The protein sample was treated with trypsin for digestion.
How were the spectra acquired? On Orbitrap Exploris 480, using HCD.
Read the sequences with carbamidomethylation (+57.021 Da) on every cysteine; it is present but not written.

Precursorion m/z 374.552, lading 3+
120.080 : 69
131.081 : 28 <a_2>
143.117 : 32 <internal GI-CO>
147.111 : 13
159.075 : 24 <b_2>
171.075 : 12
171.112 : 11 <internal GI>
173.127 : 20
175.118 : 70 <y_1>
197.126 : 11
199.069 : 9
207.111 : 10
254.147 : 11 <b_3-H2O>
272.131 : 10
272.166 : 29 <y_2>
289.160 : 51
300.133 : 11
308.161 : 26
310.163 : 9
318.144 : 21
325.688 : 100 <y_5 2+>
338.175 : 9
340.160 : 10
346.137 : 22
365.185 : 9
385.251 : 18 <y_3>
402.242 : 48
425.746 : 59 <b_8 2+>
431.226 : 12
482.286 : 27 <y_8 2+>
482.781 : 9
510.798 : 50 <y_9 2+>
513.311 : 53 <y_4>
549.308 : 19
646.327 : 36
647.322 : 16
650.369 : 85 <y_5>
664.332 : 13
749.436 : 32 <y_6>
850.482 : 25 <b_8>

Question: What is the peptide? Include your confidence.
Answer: TGITVHQLPR (high, 99%)

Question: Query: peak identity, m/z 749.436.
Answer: It is y_6 at m/z 749.436: the last 6 residues (VHQLPR), charge 1+.

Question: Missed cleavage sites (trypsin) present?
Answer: None.

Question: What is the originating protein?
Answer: Odorant response abnormal protein 4 (odr-4, Q8I7F8), residues 359 to 368.

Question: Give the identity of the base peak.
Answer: The peak at m/z 325.688 belongs to y_5 2+, i.e. the last 5 residues (HQLPR), charge 2+.